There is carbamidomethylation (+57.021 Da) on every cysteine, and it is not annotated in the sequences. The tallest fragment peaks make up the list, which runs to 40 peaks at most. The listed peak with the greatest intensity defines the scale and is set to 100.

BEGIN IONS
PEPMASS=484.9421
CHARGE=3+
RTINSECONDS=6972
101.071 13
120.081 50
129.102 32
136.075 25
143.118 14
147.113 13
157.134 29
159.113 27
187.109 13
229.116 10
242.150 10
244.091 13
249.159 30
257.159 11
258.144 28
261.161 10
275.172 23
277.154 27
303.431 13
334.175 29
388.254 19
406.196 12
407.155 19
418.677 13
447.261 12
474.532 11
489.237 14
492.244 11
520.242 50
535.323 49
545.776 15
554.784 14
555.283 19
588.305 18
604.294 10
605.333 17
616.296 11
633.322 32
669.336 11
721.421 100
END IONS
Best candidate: LYENIVSVFLQK
Certainty: 99%
Theoretical neutral mass: 1451.8024 Da
Intensity explained: 76%
Bond coverage: 9 of 11
Protein: Glycosyltransferase (BATR1942_14760, A0ABM5M178)
Location: 89-100
Protein's organism: Bacillus atrophaeus
Residues whose order the peaks leave open: L1-Y2, S7-V8
Explained peaks: [(147.11, "y1"), (275.17, "y2"), (388.25, "y3"), (535.32, "y4"), (721.42, "y6"), (277.15, "b2"), (406.20, "b3"), (520.24, "b4"), (633.32, "b5"), (129.10, "y1-18"), (257.16, "y2-18"), (258.14, "y2-17"), (616.30, "b5-17"), (249.16, "a2"), (492.24, "a4"), (159.11, "internal VS-28"), (187.11, "internal VS"), (242.15, "internal LQ"), (244.09, "internal EN"), (261.16, "internal FL"), (334.18, "internal SVF"), (407.16, "internal YEN"), (447.26, "internal SVFL"), (101.07, "imm(Q)"), (120.08, "imm(F)"), (136.08, "imm(Y)")]

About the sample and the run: Source species: Bacillus atrophaeus ATCC 9372. Recorded for this sample: strain: ATCC 9372; material: spores; extract: SDS-PAGE single band, trypsin digest. The sample was digested using trypsin. Recorded on Q Exactive HF.